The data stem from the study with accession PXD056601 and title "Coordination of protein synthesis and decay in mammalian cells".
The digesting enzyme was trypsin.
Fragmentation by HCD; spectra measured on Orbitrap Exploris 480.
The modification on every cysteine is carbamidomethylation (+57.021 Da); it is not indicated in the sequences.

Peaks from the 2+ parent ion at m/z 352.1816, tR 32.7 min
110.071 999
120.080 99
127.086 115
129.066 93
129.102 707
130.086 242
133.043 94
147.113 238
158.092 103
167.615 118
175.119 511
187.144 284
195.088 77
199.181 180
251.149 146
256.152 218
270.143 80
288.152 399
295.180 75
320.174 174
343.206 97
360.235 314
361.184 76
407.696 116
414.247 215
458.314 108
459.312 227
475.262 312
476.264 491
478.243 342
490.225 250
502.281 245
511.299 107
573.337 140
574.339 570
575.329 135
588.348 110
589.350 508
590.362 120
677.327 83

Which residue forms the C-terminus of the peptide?
It is arginine (R).

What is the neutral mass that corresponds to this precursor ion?
By the relation M = (m/z − 1.00728) × 2, M is 702.349 Da.

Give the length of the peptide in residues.
It contains 7 residues.

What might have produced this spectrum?
* AGPGM[Oxidation]VR: 0.95

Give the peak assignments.
b2 at 129.066 | y1-NH3 at 158.092 | y1 at 175.119 | y5-CH4SO^2+ at 256.152 | y5^2+ at 288.152 | y4-CH4SO at 414.247 | y4 at 478.243 | y5-CH4SO at 511.299